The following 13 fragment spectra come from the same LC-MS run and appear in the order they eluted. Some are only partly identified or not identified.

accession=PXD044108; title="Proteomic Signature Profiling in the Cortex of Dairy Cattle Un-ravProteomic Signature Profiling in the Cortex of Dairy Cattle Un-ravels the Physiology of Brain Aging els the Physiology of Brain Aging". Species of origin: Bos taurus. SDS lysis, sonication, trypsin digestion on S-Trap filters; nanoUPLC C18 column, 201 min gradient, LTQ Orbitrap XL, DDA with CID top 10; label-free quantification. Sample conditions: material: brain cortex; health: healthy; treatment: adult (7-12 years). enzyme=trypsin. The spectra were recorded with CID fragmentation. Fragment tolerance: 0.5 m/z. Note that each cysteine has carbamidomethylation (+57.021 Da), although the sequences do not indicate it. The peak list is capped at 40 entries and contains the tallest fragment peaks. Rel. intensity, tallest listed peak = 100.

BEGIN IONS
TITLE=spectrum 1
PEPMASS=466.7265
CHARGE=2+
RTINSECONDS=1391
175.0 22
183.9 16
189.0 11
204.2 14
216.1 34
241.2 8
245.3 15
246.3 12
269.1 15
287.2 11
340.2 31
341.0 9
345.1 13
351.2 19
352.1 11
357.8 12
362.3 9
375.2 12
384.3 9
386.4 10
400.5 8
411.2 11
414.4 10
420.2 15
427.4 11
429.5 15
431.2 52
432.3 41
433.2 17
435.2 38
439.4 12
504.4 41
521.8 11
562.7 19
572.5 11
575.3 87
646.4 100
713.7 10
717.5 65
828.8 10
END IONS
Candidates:
1. NTAAAEEAR (99%)
Mods: none
Precursor error: +2.7 ppm
Bonds covered: 6 of 8
Identified fragments:
mz,ion
175.0,y1
216.1,b2
269.1,b3-H2O
287.2,b3
340.2,b4-H2O
375.2,y3
411.2,b5-H2O
504.4,y4
575.3,y5
646.4,y6
717.5,y7

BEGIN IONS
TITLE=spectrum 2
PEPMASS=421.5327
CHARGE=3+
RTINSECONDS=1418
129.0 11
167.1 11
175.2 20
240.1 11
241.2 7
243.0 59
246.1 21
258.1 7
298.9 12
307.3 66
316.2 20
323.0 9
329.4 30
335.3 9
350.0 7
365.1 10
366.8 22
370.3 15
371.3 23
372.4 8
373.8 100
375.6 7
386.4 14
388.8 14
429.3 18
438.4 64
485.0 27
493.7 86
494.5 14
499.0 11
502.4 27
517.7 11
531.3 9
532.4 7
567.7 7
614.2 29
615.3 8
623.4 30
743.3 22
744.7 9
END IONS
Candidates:
1. QMQEDEQKAR (99%)
Mods: none
Precursor error: +3.3 ppm
Bonds covered: 6 of 9
Identified fragments:
mz,ion
175.2,y1
243.0,b2-NH3
246.1,y2
316.2,y5++
373.8,y6++
438.4,y7++
502.4,y4 or y8++
567.7,y9++
614.2,b5-H2O or y5-NH3
743.3,b6-H2O

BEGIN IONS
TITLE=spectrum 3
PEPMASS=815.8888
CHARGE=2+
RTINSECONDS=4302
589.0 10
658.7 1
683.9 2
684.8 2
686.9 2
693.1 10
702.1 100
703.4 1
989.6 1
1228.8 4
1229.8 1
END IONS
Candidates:
1. EELASGDSLSPDPWK (60%)
2. something unlisted (40%)
Identified fragments:
mz,ion
702.1,b7

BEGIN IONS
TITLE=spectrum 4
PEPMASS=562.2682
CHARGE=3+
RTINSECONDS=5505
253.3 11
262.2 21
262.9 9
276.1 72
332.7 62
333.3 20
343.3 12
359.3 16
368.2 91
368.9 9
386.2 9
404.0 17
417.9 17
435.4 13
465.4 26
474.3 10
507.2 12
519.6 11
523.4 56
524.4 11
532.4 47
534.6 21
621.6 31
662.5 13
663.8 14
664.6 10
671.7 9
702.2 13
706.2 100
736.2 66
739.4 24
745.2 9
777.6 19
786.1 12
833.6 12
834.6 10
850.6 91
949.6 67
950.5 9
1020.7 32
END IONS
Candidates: no peptide assigned

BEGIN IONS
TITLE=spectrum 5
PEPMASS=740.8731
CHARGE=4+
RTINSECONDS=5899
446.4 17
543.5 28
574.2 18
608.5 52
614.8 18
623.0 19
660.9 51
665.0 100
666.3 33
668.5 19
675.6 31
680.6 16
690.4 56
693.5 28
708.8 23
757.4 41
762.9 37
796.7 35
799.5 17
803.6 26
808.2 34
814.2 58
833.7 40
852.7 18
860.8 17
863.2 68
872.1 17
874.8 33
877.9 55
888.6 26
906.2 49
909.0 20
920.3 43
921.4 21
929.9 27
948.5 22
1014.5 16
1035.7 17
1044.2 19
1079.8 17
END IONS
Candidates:
1. RHHQEEVGELLGQIQSSSAAQTQAEAR (99%)
Mods: none
Precursor error: +4.6 ppm
Bonds covered: 11 of 26
Identified fragments:
mz,ion
446.4,y4
608.5,b10++
665.0,b11++
675.6,y6
693.5,b12++
762.9,b21+++
796.7,b22+++
803.6,y7
814.2,b14++
863.2,b24+++
874.8,y8
888.6,a7
906.2,b25+++
1044.2,b19++
1079.8,b20++

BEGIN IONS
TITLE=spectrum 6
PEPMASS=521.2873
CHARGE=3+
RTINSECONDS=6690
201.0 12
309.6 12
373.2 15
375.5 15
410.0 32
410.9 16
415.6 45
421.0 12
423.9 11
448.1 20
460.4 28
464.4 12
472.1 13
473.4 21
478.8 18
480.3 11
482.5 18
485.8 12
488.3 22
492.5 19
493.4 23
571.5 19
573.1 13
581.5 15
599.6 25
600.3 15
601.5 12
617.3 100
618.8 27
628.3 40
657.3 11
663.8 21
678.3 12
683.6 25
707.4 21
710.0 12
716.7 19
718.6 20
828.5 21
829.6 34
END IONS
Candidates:
1. VTSLTACLVNQSLR (98%)
Mods: only the fixed ones
Precursor error: +6.8 ppm
Bonds covered: 4 of 13
Identified fragments:
mz,ion
415.6,y7++
423.9,b8++
473.4,b9++
581.5,y10++
617.3,y5
829.6,y7

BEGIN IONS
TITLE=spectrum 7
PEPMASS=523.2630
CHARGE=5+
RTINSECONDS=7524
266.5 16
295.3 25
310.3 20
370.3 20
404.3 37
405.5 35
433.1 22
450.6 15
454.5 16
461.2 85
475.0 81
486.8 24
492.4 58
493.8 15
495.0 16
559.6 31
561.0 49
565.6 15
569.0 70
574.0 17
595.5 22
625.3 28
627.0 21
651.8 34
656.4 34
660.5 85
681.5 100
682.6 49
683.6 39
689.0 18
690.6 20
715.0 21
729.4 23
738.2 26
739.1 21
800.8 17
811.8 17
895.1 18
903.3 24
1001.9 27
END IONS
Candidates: not identified

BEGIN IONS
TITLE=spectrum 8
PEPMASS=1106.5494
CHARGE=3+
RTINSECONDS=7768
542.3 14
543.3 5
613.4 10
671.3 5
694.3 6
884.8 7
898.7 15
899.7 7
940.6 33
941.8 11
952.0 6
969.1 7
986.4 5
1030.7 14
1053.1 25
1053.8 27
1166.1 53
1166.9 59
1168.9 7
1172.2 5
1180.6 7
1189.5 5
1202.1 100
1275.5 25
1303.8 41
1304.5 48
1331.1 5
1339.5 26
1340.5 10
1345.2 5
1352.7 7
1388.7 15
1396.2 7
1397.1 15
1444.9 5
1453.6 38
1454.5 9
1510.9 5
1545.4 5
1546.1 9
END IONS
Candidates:
1. VQALNDAGFAPEPAAVMGHSGEDLPMVAPGNVR (90%)
Mods: none
Precursor error: +8.9 ppm
Bonds covered: 14 of 32
Identified fragments:
mz,ion
542.3,y5
543.3,y5 iso1
613.4,y6
898.7,b9-H2O
899.7,b9-H2O iso1
940.6,y9
941.8,y9 iso1
969.1,y19++
1053.1,y21++
1053.8,y10
1166.1,y23++
1168.9,y11
1180.6,b24-H2O++
1202.1,y24++
1275.5,y25++
1303.8,y26++ or b26++
1339.5,y27++
1388.7,b28++
1397.1,y28++
1444.9,y29-H2O++
1453.6,y29++
1546.1,y31++

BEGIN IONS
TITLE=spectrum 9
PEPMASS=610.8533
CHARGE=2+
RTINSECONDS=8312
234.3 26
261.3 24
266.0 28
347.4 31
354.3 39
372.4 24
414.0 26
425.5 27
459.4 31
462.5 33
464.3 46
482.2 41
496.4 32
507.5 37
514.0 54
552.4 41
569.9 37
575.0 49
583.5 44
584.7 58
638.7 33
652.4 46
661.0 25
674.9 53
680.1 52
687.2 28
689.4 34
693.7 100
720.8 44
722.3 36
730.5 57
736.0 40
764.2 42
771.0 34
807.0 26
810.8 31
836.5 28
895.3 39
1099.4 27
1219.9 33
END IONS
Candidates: unassigned

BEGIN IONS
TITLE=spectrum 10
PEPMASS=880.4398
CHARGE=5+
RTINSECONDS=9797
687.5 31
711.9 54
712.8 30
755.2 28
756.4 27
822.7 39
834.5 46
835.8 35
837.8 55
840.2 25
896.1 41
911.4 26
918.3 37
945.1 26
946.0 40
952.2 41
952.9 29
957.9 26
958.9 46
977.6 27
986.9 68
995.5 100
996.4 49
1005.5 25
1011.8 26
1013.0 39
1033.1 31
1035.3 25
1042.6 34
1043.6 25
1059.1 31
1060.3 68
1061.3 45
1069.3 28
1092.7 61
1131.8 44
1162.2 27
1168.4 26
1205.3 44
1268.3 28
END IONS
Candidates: no peptide assigned

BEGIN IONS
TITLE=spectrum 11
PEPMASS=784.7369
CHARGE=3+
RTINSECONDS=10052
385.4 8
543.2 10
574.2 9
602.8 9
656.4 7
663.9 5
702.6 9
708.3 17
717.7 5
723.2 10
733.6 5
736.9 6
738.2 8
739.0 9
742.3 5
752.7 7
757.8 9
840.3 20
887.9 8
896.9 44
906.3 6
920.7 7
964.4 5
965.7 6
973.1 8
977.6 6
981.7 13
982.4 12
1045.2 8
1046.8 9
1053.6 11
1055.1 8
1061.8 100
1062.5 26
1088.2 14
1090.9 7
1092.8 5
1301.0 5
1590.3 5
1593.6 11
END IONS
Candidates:
1. TECGLLGFVLDLKQDYEPVR (90%)
Mods: only the fixed ones
Precursor error: +2.4 ppm
Bonds covered: 8 of 19
Identified fragments:
mz,ion
543.2,b5-H2O
574.2,y9++
656.4,b6-H2O
708.3,y18+++
738.2,y12++
840.3,y14++
896.9,y15++
906.3,y7
977.6,b9
981.7,y17++
982.4,b17-H2O++
1061.8,y18++

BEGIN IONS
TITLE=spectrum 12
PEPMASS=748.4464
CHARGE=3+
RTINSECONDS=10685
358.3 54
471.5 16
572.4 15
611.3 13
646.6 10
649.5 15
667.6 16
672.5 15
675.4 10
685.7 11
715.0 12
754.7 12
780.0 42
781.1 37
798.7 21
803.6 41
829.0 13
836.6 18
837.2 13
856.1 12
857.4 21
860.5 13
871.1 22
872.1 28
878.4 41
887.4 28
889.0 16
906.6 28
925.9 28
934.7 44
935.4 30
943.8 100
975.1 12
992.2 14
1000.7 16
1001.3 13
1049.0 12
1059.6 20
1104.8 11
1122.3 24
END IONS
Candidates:
1. ENALMSLHILPLLLLTLNPK (90%)
Mods: none
Precursor error: +2.3 ppm
Bonds covered: 6 of 19
Identified fragments:
mz,ion
358.3,y3
471.5,y4
572.4,y5
646.6,b6
685.7,y6
780.0,b14++
798.7,y7
836.6,b15++
878.4,b16-H2O++ or b8-H2O
887.4,b16++
934.7,b17-H2O++
943.8,b17++
1000.7,b18++ or y18++
1104.8,b10-H2O or y10-NH3

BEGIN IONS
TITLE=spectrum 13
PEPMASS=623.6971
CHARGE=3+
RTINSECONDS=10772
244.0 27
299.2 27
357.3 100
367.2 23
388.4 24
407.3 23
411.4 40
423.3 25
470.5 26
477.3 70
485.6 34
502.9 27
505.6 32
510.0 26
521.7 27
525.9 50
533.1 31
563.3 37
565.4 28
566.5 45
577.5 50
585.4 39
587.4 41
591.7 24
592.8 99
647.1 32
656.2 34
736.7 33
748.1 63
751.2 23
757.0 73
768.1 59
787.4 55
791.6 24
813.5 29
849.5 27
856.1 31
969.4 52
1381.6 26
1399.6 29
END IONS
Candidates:
1. SASSLLDLIWLEAILPK (90%)
Mods: none
Precursor error: +1.9 ppm
Bonds covered: 6 of 16
Identified fragments:
mz,ion
244.0,y2
357.3,y3
470.5,y4
485.6,y8++
591.7,b11-H2O++ or b11-NH3++
656.2,y11++ or b7-H2O
748.1,b14-H2O++
757.0,b14++
787.4,b8
813.5,b15++
856.1,y15++
969.4,y8
1381.6,b13-H2O
1399.6,b13